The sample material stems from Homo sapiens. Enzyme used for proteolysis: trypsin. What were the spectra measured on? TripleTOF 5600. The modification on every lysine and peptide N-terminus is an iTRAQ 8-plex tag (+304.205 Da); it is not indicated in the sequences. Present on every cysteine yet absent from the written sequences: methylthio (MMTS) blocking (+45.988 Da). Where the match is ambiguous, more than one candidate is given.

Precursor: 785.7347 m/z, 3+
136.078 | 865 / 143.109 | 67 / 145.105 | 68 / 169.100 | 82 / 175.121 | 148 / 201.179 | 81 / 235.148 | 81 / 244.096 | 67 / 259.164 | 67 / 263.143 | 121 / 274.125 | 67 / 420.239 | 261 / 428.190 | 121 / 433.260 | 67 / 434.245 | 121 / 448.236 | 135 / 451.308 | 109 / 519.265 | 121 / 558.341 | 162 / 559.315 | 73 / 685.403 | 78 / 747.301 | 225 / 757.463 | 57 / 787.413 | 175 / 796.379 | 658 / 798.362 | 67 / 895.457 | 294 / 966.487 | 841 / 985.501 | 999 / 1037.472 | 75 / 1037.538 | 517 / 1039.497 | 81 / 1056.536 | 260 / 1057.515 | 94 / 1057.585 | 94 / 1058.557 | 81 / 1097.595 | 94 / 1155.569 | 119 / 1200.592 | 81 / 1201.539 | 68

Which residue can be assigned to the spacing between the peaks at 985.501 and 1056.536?
Taking the difference yields 71.035, in agreement with alanine (A), residue mass 71.037.

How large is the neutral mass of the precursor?
In daltons, 2354.182, from (m/z − 1.00728) × 3.

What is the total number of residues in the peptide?
Its length is 20 residues.

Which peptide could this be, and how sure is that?
DFGGDVAAYVAPTNDLNGVR 99%

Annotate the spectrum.
136.078 = Y immonium; 169.100 = internal AP; 175.121 = y1; 235.148 = internal YV-CO; 263.143 = internal YV; 420.239 = b1; 558.341 = y5; 787.413 = y7; 796.379 = b5; 895.457 = b6; 966.487 = b7; 985.501 = y9; 1037.538 = b8; 1039.497 = y10-NH3; 1056.536 = y10; 1200.592 = b9

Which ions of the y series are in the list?
y1, y5, y7, y9 and y10.